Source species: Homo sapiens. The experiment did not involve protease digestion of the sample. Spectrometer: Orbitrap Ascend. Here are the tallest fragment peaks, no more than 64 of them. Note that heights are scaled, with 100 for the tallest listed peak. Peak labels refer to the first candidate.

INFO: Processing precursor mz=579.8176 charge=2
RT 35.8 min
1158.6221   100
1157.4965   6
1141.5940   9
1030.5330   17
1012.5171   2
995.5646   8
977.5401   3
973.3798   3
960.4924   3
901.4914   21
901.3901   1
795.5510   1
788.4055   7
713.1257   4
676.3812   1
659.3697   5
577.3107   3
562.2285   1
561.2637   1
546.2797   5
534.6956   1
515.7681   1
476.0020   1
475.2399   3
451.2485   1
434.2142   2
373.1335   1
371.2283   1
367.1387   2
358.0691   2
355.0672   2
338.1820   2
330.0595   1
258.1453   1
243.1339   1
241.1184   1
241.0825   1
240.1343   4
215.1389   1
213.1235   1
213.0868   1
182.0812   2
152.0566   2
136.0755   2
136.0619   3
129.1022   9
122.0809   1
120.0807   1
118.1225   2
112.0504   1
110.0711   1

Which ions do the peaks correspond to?
110.07  imm(H)
136.08  imm(Y)
182.08  y1
240.13  b2-H2O
241.12  b2-NH3
258.15  b2
338.18  y2
371.23  b3
451.25  y7²⁺
475.24  y3
515.77  y8²⁺
546.28  y4
659.37  y5
788.41  y6
901.49  y7
1012.52  y8-H2O
1030.53  y8
1158.62  parent

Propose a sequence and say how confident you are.
1. KELELAHRY [99%]

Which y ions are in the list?
y1, y2, y3, y4, y5, y6, y7 and y8.

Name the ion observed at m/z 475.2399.
The peak at m/z 475.2399 is assigned to y3, which represents the last 3 residues (HRY), charge 1+.

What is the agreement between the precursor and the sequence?
That is an error of +1.2 ppm, since the calculated m/z is 579.8169.

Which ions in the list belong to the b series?
b2 and b3.